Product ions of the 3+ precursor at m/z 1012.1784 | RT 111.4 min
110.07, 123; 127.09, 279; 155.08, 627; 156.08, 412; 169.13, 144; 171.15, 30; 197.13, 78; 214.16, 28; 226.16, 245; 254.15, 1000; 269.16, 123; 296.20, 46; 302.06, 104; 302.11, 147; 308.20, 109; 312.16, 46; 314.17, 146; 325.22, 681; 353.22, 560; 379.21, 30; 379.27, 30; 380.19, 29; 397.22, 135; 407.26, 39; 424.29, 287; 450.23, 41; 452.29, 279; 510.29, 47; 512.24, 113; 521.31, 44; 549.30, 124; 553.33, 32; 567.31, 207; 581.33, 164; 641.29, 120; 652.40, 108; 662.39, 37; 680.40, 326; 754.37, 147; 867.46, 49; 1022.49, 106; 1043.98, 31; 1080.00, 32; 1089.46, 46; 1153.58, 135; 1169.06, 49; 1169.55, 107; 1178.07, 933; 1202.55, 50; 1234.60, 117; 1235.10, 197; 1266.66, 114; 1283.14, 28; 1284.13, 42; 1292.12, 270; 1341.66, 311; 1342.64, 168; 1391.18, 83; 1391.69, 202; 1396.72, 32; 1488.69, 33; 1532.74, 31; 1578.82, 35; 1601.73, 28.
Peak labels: 156.08 [y1]; 269.16 [y2]; 397.22 [y3]; 512.24 [y4]; 641.29 [y5]; 754.37 [y6]; 867.46 [y7]; 1153.58 [y10]; 1266.66 [y11]; 1022.49 [y17²⁺]; 1080.00 [y18²⁺]; 1178.07 [y20²⁺]; 1234.60 [y21²⁺]; 1292.12 [y22²⁺]; 1341.66 [y23²⁺]; 1391.18 [y24²⁺]; 155.08 [b2]; 254.15 [b3]; 353.22 [b4]; 452.29 [b5]; 567.31 [b6]; 680.40 [b7]; 379.21 [y3-H2O]; 380.19 [y3-NH3]; 1169.06 [y20-H2O²⁺]; 1169.55 [y20-NH3²⁺]; 549.30 [b6-H2O]; 662.39 [b7-H2O]; 127.09 [a2]; 226.16 [a3]; 325.22 [a4]; 424.29 [a5]; 652.40 [a7]; 169.13 [int(PV-CO)]; 197.13 [int(PV)]; 296.20 [int(PVV)]; 312.16 [int(PVD)]; 314.17 [int(VVD)]; 510.29 [int(PVVVD)]; 110.07 [immonium H]; 1235.10 [y21²⁺ iso1]; 1391.69 [y24²⁺ iso1]
Assignment: GPVVVDIPVDYSFNHELGTQILEDQIH
Certainty: 99%
Other contenders: nothing close
Modifications: none
Molecular formula: C137H208N34O44
Matched intensity: 88%
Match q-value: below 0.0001
Protein: Acetolactate synthase large subunit (BSQ49_01410, A0A3Q8CL59)
Location: 534-560

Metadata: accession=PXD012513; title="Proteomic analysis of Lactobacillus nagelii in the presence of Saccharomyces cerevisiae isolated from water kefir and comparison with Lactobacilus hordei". Experimental condition: organism: Liquorilactobacillus hordei; strain: TMW 1.1822; material: whole culture cells; treatment: none (single culture); time: 10 hour; medium: water kefir medium. Digestion of the proteins employed trypsin. Fragmentation: HCD; instrument: Q Exactive HF.